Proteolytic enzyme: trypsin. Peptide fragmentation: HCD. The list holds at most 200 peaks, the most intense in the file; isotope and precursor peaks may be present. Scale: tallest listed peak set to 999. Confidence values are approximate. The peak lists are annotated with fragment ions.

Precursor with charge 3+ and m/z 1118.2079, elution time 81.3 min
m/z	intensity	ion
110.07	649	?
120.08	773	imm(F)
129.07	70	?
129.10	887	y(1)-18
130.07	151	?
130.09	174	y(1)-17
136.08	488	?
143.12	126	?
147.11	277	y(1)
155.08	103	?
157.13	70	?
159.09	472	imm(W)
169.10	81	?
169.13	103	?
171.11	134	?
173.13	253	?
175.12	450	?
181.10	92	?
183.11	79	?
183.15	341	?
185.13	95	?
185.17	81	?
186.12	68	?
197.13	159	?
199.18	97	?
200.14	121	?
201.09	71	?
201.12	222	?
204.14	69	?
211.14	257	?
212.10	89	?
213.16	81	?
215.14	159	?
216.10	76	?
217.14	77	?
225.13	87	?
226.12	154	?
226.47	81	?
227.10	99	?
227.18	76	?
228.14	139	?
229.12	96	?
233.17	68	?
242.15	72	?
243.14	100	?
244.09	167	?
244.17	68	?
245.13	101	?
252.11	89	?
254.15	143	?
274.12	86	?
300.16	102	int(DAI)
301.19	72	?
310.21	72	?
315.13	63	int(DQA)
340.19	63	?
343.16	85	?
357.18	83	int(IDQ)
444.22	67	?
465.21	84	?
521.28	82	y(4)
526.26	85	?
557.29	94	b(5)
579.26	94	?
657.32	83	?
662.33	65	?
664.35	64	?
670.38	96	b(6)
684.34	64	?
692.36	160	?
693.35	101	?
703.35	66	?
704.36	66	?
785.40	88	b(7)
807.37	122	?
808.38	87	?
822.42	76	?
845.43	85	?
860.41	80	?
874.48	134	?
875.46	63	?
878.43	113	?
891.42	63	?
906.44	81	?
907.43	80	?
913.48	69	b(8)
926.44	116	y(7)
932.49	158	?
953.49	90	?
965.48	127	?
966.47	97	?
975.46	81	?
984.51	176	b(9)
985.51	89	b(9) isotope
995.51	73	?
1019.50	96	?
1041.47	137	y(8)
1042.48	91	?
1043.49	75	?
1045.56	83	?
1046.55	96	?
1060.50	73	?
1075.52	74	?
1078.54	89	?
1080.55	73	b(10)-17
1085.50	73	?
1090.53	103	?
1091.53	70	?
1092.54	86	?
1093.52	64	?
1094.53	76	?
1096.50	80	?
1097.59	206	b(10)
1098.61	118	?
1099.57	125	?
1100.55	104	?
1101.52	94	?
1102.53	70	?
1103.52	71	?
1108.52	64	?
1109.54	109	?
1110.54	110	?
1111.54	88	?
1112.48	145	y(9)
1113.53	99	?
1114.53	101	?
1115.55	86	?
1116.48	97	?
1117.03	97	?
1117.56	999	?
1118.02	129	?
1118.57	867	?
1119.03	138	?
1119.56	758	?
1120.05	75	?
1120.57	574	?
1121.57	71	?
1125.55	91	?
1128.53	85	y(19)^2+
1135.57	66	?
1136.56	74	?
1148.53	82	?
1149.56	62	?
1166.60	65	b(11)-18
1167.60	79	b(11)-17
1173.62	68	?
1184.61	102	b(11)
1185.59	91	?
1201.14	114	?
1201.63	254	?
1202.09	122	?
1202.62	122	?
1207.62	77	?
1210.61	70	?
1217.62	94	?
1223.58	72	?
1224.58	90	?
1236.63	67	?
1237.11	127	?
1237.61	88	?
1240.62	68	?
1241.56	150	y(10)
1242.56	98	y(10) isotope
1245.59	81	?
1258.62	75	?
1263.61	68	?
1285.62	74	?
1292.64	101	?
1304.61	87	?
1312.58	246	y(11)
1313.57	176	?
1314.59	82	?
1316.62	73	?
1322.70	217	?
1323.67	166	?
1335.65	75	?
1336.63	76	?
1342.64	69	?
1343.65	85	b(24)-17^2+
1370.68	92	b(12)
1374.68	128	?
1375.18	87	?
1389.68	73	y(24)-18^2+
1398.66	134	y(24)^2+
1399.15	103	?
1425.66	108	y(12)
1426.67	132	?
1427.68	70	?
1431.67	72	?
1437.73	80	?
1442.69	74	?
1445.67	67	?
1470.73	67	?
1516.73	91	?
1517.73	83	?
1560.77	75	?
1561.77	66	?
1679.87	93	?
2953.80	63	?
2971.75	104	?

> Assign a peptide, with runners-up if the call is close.
1. KIEDAIDQAISWLDSNQLAEADEFEDKMK | very likely, 90%

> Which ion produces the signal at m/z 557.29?
Identity of m/z 557.29: b(5) - the first 5 residues (KIEDA), charge 1+.

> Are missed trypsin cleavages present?
2, located after K1 and K27.

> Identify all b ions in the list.
b5, b6, b7, b8, b9, b10, b11 and b12.

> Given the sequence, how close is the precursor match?
Theory gives m/z 1118.2012; the error is then +6.0 ppm.